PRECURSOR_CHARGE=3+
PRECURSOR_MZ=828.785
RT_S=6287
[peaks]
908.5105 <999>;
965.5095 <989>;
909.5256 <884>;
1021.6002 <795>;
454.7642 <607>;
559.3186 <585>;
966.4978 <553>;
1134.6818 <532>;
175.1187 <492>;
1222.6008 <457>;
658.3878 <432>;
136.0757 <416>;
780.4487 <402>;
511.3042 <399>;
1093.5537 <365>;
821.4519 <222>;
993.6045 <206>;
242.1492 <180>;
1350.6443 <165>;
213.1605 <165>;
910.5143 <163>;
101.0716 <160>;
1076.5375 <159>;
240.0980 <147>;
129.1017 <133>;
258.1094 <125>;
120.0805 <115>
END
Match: [Delta:H(2)C(2)]-LLREELQLLQEQGSYVGEVVR
P(correct): 80%
Measured neutral mass: 2483.333 Da
Peaks accounted for: y1 at 175.1187 | y5 at 559.3186 | y6 at 658.3878 | y7 at 821.4519 | y9 at 965.5095 | y10 at 1093.5537 | y11 at 1222.6008 | y12 at 1350.6443 | b6 at 780.4487 | b7 at 908.5105 | b7++ at 454.7642 | b8 at 1021.6002 | b8++ at 511.3042 | b9 at 1134.6818 | y10-NH3 at 1076.5375 | a8 at 993.6045 | internal QE-H2O at 240.0980 | internal LQ at 242.1492 | internal QE at 258.1094 | imm(Q) at 101.0716 | imm(Y) at 136.0757

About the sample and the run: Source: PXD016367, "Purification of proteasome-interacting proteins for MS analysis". organism=Homo sapiens. The sample: strain: HCT116; material: cells; genotype: PSMD6-EGFP-3xFLAG knock-in (homozygous); treatment: formaldehyde cross-linking 0.2%; extract: anti-FLAG pull-down, FLAG peptide elution. Digest: trypsin. The instrument was Q Exactive, and the fragmentation method was HCD.